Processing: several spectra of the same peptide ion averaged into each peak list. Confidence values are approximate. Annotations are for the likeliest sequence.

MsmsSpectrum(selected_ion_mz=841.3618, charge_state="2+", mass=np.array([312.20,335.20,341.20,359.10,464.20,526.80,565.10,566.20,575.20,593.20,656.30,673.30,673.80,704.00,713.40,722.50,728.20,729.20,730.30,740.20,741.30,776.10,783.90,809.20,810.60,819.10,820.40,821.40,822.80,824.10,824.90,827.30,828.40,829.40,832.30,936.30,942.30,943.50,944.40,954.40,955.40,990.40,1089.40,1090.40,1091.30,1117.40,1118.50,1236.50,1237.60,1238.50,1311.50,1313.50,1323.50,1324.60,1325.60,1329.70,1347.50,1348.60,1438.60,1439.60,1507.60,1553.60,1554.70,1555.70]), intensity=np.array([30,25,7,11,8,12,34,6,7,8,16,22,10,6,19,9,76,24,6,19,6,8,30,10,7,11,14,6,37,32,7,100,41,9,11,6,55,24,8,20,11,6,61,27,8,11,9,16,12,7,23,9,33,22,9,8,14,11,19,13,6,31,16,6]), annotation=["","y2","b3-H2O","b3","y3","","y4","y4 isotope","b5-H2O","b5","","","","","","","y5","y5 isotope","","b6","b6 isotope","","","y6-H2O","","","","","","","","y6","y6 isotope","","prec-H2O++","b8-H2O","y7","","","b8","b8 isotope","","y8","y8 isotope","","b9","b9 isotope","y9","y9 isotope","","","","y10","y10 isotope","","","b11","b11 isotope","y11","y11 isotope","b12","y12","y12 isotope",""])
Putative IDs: {"KDDSFFDVYTEC[Carbamidomethyl]R": "almost certain"}
Intensity explained: 66%
From protein: Tryptophanase (tnaA, P0A853)
Species: Escherichia coli
Order not shown by the fragments: none

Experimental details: The sample is from Escherichia coli. MS2 fragmentation method: CID. Low-resolution MS/MS; allow 0.5 m/z on fragment masses.